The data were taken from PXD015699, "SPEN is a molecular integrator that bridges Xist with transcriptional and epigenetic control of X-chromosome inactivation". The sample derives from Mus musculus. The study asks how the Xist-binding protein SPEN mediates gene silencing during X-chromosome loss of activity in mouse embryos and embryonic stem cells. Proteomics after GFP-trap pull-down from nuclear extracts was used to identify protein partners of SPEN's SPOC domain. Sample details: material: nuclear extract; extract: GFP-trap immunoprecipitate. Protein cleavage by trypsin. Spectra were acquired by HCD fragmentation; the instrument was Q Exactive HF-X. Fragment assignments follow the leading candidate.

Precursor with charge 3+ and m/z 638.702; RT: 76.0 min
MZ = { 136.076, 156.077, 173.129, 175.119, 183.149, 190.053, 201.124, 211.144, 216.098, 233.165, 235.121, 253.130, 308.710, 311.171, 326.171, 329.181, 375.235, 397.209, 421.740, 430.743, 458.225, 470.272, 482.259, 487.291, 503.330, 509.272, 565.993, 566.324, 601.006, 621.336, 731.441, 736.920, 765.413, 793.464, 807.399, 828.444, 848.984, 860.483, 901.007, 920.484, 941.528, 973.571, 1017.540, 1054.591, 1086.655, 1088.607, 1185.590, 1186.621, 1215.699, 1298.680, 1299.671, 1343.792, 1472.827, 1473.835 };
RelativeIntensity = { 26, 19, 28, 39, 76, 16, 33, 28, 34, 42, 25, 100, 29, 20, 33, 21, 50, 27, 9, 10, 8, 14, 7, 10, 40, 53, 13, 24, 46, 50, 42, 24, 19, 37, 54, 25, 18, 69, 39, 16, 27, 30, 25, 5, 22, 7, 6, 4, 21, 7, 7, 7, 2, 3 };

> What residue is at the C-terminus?
Arginine [R].

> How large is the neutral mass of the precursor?
1913.084 Da, i.e. (m/z − 1.00728) × 3.

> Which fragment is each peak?
860.48 [y7]; 375.24 [y3]; 601.01 [y15+++]; 731.44 [y6]; 503.33 [y4]; 901.01 [y15++]; 175.12 [y1]; 793.46 [y13++]; 216.10 [internal SQ]; 201.12 [b2]; 973.57 [y8]; 308.71 [y5++]; 173.13 [a2]; 941.53 [b8]; 828.44 [b7]; 736.92 [y12++]; 1086.66 [y9]; 329.18 [b3]; 1215.70 [y10]; 311.17 [b3-H2O]; 848.98 [y14-NH3++]; 487.29 [y8++]; 430.74 [y7++]; 421.74 [y7-H2O++]; 458.23 [internal SQLE]; 1343.79 [y11]; 1298.68 [b11]; 1473.84 [y12 isotope]; 1472.83 [y12]

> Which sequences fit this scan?
ISQLEKELIEDLKSLR
Confidence: confident
Also possible: -